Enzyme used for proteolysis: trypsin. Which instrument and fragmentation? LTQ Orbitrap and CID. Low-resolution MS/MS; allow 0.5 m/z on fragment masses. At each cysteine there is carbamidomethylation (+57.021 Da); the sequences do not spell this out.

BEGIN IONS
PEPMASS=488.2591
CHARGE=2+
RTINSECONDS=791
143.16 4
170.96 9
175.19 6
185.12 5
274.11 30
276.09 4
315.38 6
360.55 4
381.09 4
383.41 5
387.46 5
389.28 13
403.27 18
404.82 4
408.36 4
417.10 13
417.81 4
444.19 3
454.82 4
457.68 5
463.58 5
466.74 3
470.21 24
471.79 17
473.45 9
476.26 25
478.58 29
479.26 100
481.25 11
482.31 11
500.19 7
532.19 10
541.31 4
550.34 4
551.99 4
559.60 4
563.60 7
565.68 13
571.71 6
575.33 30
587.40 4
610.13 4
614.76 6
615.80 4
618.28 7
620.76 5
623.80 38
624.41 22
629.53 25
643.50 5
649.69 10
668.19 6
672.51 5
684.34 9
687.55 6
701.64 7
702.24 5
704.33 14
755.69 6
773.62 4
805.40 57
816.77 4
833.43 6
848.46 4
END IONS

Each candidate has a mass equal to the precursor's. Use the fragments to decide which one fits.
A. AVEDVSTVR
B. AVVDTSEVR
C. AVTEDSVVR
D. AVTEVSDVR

Option D: AVTEVSDVR.

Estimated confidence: 99%
Fragment matches: 479.26 -> parent-18(2+), 805.40 -> y7, 575.33 -> y5, 274.11 -> y2, 476.26 -> y4, 403.27 -> y7(2+), 704.33 -> y6, 389.28 -> y3, 482.31 -> b5-18, 684.34 -> b7-18, 170.96 -> b2, 500.19 -> b5, 175.19 -> y1, 702.24 -> b7, 143.16 -> a2, 587.40 -> b6